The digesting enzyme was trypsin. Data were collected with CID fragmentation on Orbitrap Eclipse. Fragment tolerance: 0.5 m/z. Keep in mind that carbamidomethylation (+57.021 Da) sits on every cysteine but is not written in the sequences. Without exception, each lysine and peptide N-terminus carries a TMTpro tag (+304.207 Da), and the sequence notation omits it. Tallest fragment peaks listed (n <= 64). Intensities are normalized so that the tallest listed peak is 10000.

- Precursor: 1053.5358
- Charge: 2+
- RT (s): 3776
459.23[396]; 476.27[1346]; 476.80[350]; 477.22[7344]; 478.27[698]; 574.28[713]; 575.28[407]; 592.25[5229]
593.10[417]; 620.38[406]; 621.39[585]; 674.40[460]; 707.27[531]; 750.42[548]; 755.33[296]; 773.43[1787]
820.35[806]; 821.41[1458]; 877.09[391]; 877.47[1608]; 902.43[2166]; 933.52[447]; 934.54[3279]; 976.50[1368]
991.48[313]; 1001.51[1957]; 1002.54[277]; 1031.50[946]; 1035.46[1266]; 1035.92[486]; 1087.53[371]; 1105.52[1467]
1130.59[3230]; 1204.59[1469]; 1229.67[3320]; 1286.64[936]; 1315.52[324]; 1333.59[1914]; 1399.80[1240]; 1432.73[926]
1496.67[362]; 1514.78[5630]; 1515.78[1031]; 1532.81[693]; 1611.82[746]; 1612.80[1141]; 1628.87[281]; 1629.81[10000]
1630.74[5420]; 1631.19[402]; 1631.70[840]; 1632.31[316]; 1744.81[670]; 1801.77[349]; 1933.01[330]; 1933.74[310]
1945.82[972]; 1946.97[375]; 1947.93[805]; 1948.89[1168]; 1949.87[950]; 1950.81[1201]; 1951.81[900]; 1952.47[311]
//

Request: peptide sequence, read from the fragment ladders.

Taking the precursor at m/z 1053.5358 with its charge of 2+, we get a neutral mass of 2105.057 Da.

The y-ion series, read from the C-terminus, with a start of 19.018 (water plus a proton):
y? 477.22: +458.20 = residues not identified by this step
y? 592.25: +115.03 = D
y? 707.27: +115.02 = D
y? 820.35: +113.08 = L/I
y? 877.47: +57.12 = G
y? 976.50: +99.03 = V
y? 1105.52: +129.02 = E
y? 1204.59: +99.07 = V
y? 1333.59: +129.00 = E
y? 1432.73: +99.14 = V
y? 1630.74: +198.01 = tentatively P + T, or V + V, order unknown
y? 1744.81: +114.07 = N
Interval from the last y ion to the full peptide (MH+): 361.25 = G with the terminal +304.21

From the N-terminus, the b series, with one proton (1.007) as its origin:
b2 476.27: +475.26 = tentatively G + N, after taking off the terminal +304.21, order unknown
b4 674.40: +198.13 = tentatively P + T, or V + V, order unknown
b5 773.43: +99.03 = V
b6 902.43: +129.00 = E
b7 1001.51: +99.08 = V
b8 1130.59: +129.08 = E
b9 1229.67: +99.08 = V
b10 1286.64: +56.97 = G
b11 1399.80: +113.16 = L/I
b12 1514.78: +114.98 = D
b13 1629.81: +115.03 = D
Last b -> MH+ - H2O (whole peptide): 458.24 = residues not identified by this step

Together the steps give GN<198.13>VEVEVGLDD<458.20>, with each open stretch written as its mass. L stands for leucine or isoleucine, which have the same mass.

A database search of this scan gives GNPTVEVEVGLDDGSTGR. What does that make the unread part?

198.13 = PT (calculated 198.100)
458.20 = GSTGR (calculated 458.224)
Total: 2105.056 Da calculated, 2105.057 Da from the precursor.

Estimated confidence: almost certain
Explained peaks: 477.22 -> y5, 592.25 -> y6, 707.27 -> y7, 820.35 -> y8, 877.47 -> y9, 976.50 -> y10, 1105.52 -> y11, 1204.59 -> y12, 1333.59 -> y13, 1432.73 -> y14, 1630.74 -> y16, 1744.81 -> y17, 476.27 -> b2, 674.40 -> b4, 773.43 -> b5, 902.43 -> b6, 1001.51 -> b7, 1130.59 -> b8, 1229.67 -> b9, 1286.64 -> b10, 1399.80 -> b11, 1514.78 -> b12, 1629.81 -> b13, 574.28 -> y6-H2O, 1087.53 -> y11-H2O, 1315.52 -> y13-H2O, 755.33 -> b5-H2O, 1496.67 -> b12-H2O, 1611.82 -> b13-H2O, 1612.80 -> b13-NH3 or y16-H2O, 478.27 -> y5 M+1, 593.10 -> y6 M+1, 1002.54 -> b7 M+1, 1515.78 -> b12 M+1